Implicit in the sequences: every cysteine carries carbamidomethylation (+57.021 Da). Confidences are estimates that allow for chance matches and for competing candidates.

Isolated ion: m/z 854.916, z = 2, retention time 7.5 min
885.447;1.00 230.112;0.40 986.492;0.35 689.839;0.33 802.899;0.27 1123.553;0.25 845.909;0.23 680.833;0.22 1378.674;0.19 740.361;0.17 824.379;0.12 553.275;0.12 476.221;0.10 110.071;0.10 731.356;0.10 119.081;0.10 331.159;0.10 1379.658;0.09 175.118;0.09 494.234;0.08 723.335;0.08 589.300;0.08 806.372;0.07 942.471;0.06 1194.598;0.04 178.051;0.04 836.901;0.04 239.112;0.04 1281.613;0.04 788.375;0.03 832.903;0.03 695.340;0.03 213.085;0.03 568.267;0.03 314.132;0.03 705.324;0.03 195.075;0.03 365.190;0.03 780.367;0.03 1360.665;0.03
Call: TQTPSAHTPAQGQASAR - 99%
Chemical formula: C69H113N25O26
Calculated mass: 1707.8289 Da
Matched intensity: 84%
Cleavages seen: 9 of 16
Protein match: PhoH-like protein (SCO2532, Q9L2L5)
Species: Streptomyces coelicolor
Order taken from the database: T1-Q2, P9-Q11, G12-A16
Marked peaks:
885.447;1.00[y(9)] 230.112;0.40[b(2)] 986.492;0.35[y(10)] 689.839;0.33[y(14)²⁺] 802.899;0.27[?] 1123.553;0.25[y(11)] 845.909;0.23[p-H2O²⁺] 680.833;0.22[y(14)-H2O²⁺] 1378.674;0.19[y(14)] 740.361;0.17[y(15)²⁺] 824.379;0.12[b(8)] 553.275;0.12[y(11)-H2O²⁺] 476.221;0.10[?] 110.071;0.10[H immonium] 731.356;0.10[y(15)-H2O²⁺] 119.081;0.10[?] 331.159;0.10[b(3)] 1379.658;0.09[?] 175.118;0.09[y(1)] 494.234;0.08[PSAHT internal] 723.335;0.08[b(7)] 589.300;0.08[y(6)] 806.372;0.07[b(8)-H2O] 942.471;0.06[?] 1194.598;0.04[y(12)] 178.051;0.04[?] 836.901;0.04[?] 239.112;0.04[HT internal] 1281.613;0.04[y(13)] 788.375;0.03[?] 832.903;0.03[?] 695.340;0.03[a(7)] 213.085;0.03[b(2)-NH3] 568.267;0.03[b(6)-H2O] 314.132;0.03[b(3)-NH3] 705.324;0.03[b(7)-H2O] 195.075;0.03[?] 365.190;0.03[?] 780.367;0.03[?] 1360.665;0.03[y(14)-H2O]

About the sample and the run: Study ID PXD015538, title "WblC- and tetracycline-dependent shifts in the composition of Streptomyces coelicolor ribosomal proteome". The material is from Streptomyces coelicolor A3(2). Experimental condition: strain: A3(2); material: 70S ribosome fraction; genotype: wild type; treatment: untreated. Digested with trypsin. Tandem mass spectra were obtained on Q Exactive by means of HCD fragmentation.